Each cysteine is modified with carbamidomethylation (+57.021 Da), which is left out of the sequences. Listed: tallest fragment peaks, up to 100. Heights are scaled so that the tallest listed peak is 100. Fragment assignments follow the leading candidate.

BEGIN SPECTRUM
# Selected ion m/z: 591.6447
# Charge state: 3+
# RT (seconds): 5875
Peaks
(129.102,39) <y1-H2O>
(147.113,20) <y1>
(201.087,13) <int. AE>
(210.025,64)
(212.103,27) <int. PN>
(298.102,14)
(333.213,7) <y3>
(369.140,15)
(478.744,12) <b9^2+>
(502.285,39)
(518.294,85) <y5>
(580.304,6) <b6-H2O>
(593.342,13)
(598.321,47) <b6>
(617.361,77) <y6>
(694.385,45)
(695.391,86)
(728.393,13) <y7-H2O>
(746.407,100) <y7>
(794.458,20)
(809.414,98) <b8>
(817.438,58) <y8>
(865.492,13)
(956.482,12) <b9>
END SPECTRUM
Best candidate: KPSPTSPNFAEVGQSVK (99%)
Modified residues: none
Molecular formula: C78H125N21O26
Monoisotopic mass: 1771.9105 Da
Precursor mass error: +1.0 ppm
Bond coverage: 8 of 16
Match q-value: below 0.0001
Organism: Pseudomonas putida
Stretches of unproven order: K1-S6, P7-N8, G13-Q14, S15-V16

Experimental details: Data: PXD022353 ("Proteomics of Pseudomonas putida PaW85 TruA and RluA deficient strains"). Species: Pseudomonas putida KT2440. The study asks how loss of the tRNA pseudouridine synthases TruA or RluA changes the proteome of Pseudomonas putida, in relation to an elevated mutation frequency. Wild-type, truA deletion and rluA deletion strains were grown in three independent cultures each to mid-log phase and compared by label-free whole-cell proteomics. Sample conditions: strain: PaW85 (KT2440 isogenic); material: whole cells; genotype: wild type; medium: M9 glucose + casamino acids; time: mid-log phase. Protease for the digest: trypsin. The measurements were made on LTQ Orbitrap XL.